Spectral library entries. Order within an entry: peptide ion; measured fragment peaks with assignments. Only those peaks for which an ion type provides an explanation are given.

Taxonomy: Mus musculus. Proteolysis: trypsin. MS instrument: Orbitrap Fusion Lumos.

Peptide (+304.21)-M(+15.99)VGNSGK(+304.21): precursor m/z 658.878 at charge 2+
(305.214,68) [whole tag]
(433.309,85) [y1-H2O]
(451.319,43) [y1]
(452.250,59) [b1]
(487.320,42) [b2-CH4SO]
(508.341,51) [y2]
(544.341,21) [b3-CH4SO]
(551.317,20) [b2]
(595.373,51) [y3]
(608.339,14) [b3]
(709.415,31) [y4]
(722.381,15) [b4]
(745.418,27) [b5-CH4SO]
(766.437,100) [y5]
(802.437,10) [b6-CH4SO]
(809.412,13) [b5]
(865.505,81) [y6]
Certainty: 99%

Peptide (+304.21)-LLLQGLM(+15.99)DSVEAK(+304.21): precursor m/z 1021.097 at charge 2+
(305.214,28) [whole tag]
(390.304,28) [a1]
(418.298,100) [b1]
(451.319,51) [y1]
(522.357,46) [y2]
(531.382,69) [b2]
(644.467,57) [b3]
(651.399,35) [y3]
(750.469,8) [y4]
(772.525,39) [b4]
(829.546,28) [b5]
(837.501,39) [y5]
(942.626,21) [b6]
(952.525,11) [y6]
(1035.564,15) [y7-CH4SO]
(1140.693,18) [b8-CH4SO]
(1204.691,8) [b8]
(1205.669,30) [y9-CH4SO]
(1269.667,10) [y9]
(1333.727,14) [y10-CH4SO]
(1446.816,12) [y11-CH4SO]
Certainty: 99%

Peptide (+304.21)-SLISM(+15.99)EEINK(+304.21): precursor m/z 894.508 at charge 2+
(305.215,95) [whole tag]
(392.247,67) [b1]
(451.320,86) [y1]
(477.336,26) [a2]
(487.321,18) [b2-H2O]
(505.331,100) [b2]
(565.364,69) [y2]
(590.419,26) [a3]
(618.415,61) [b3]
(678.449,30) [y3]
(687.440,15) [b4-H2O]
(705.447,51) [b4]
(807.490,21) [y4]
(917.526,19) [b6-CH4SO]
(936.532,25) [y5]
(981.517,21) [b6]
(1019.569,21) [y6-CH4SO]
(1046.572,48) [b7-CH4SO]
(1106.607,34) [y7-CH4SO]
(1159.650,24) [b8-CH4SO]
(1219.690,17) [y8-CH4SO]
(1337.706,21) [b9]
Certainty: 99%